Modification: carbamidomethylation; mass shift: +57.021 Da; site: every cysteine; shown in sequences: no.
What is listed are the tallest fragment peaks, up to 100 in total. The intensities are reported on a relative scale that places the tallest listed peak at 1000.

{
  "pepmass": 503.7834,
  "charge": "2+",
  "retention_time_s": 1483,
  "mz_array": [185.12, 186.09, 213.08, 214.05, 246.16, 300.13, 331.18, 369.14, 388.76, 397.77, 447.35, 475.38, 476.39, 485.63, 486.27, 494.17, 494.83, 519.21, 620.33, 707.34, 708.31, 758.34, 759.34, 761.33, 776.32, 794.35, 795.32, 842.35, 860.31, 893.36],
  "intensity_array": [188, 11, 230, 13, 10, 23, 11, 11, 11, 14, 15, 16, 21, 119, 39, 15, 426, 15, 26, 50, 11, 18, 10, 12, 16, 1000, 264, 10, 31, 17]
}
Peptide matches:
* LVSSTCIVK	99%
Modifications: only the fixed ones
Elemental formula: C43H79N11O14S
Calculated mass: 1005.5529 Da
Precursor mass error: -0.6 ppm
Intensity explained: 86%
Peptide ends: one end was not made by the enzyme
What each peak is: 185.12 (a2) | 213.08 (b2) | 246.16 (y2) | 300.13 (b3) | 494.83 (precursor-H2O++) | 620.33 (y5) | 707.34 (y6) | 708.31 (y6 iso1) | 761.33 (b7) | 794.35 (y7) | 795.32 (y7 iso1) | 860.31 (b8)

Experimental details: Recorded for this sample: run type: standard; material: synthetic tryptic peptide pool. Instrument: Orbitrap Fusion ETD, CID. MS2 resolution: low (0.5 m/z tolerance). These are synthetic peptides, not a digest.